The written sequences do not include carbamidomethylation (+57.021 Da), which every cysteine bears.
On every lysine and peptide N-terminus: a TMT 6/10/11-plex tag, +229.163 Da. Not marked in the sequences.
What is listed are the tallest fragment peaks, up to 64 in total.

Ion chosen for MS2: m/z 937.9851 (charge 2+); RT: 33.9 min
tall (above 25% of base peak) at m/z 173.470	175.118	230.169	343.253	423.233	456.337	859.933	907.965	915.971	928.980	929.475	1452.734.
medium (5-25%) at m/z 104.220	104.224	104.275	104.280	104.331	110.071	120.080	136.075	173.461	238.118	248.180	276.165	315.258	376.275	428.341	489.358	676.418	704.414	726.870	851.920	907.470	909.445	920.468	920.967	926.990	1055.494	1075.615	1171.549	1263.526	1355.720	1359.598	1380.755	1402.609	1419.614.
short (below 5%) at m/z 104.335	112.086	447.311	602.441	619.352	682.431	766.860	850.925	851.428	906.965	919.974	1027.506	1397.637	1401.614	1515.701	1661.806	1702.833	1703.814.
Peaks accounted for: imm R-NH3 112.086 | imm F 120.080 | y1 175.118 | whole tag 230.169 | y2 276.165 | a1 315.258 | b1 343.253 | y3 423.233 | a2 428.341 | b2 456.337 | a4 676.418 | b4 704.414 | y13^2 766.860 | precursor-H2O^2 928.980 | precursor-NH3^2 929.475 | y10 1171.549 | y12-H2O 1401.614 | y12-NH3 1402.609 | b11 1452.734
Potential peptides:
  IIPEFMLQGGDFTR with a sodium ion in place of a proton (+21.982 Da) (unlocalised): 40%

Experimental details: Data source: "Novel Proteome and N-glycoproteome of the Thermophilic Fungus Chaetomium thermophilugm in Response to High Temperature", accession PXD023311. Material from Thermochaetoides thermophila was analysed. The sample: strain: CGMCC 3.17990; material: mycelium; medium: CCM medium; time: 3 days growth; temperature: 30, 50 and 55 °C mixed in one TMT set; fraction: 14. Peptides were generated by digestion with trypsin. Fragment spectra were generated by HCD and measured on Q Exactive Plus.